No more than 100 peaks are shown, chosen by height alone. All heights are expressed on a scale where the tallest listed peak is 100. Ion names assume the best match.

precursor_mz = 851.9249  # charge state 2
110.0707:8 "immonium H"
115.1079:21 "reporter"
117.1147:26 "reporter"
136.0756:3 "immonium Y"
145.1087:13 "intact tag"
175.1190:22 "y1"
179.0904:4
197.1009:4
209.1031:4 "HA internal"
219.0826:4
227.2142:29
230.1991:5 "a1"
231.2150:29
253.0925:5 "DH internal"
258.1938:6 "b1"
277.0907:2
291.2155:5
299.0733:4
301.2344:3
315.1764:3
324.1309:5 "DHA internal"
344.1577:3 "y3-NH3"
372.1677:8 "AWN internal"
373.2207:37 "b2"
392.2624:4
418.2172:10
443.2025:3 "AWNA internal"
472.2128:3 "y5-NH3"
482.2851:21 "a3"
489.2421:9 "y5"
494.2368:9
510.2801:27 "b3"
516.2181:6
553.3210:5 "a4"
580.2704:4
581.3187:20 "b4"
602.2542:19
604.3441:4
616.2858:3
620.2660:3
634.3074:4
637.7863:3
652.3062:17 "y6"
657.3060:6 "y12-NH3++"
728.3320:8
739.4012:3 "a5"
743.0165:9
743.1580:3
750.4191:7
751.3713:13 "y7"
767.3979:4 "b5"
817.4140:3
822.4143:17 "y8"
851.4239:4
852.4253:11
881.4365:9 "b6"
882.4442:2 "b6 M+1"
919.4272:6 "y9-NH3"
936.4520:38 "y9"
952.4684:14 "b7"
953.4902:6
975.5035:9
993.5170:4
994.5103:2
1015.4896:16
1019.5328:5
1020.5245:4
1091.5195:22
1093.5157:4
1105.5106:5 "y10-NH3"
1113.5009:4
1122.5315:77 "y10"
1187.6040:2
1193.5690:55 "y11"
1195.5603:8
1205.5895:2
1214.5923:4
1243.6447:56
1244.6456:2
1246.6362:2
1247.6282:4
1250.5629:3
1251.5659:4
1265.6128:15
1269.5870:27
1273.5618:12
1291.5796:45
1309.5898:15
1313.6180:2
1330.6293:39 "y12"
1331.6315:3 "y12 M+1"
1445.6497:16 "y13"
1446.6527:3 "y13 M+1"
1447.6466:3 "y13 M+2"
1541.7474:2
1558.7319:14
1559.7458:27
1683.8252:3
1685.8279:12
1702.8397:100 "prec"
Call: (+144.10)-LDHAWNAVYGAGER
Match confidence: 0.99
Modifications: an iTRAQ 4-plex tag on the N-terminus
Calculated mass: 1701.8345 Da
Error: +0.4 ppm
Explained intensity: 56%
Backbone bonds with an ion: 10 of 13
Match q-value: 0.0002

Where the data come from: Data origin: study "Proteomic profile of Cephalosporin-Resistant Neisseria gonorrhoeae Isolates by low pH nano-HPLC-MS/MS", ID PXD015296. organism=Neisseria gonorrhoeae. Sample conditions: material: cells; medium: GC agar; time: 20 h growth; extract: whole-cell lysate, tryptic peptides; itraq channels: reference strain ATCC 49226 (114) and three cephalosporin-resistant clinical isolates (115, 116, 117). Proteins were digested with trypsin. The mass spectrometer used for acquisition was Q Exactive.